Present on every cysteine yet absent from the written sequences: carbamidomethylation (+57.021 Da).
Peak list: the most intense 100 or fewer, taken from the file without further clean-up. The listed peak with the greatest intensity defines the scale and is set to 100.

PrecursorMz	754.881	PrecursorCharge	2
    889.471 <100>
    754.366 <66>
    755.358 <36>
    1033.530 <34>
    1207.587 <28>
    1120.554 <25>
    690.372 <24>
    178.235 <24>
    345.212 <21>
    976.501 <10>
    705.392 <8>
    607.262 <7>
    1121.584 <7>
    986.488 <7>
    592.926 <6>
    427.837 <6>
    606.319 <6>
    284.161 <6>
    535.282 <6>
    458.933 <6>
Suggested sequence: ISTSSGSPSVASSSVR, confident, 99%
PTMs: none; Molecular formula: C60H105N19O26; Calculated monoisotopic mass: 1507.7478 Da; Bonds covered: 8 of 15; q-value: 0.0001; Source protein: Uncharacterized protein LOC113495269 isoform X1 (LOC113495269, A0A7E5VN75); Location: 107-122; Protein's organism: Trichoplusia ni; Order not shown by the fragments: I1-T3, P8-S9, S12-R16
Peak annotations:
* 535.282 = y5
* 606.319 = y6
* 705.392 = y7
* 889.471 = y9
* 976.501 = y10
* 1033.530 = y11
* 1120.554 = y12
* 1207.587 = y13
* 284.161 = b3-H2O

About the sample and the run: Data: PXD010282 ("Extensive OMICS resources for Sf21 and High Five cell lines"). The study covers Spodoptera frugiperda and Trichoplusia ni. Proteolytic enzyme: trypsin. Fragment peaks have been charge-reduced to 1+ wherever their charge could be determined.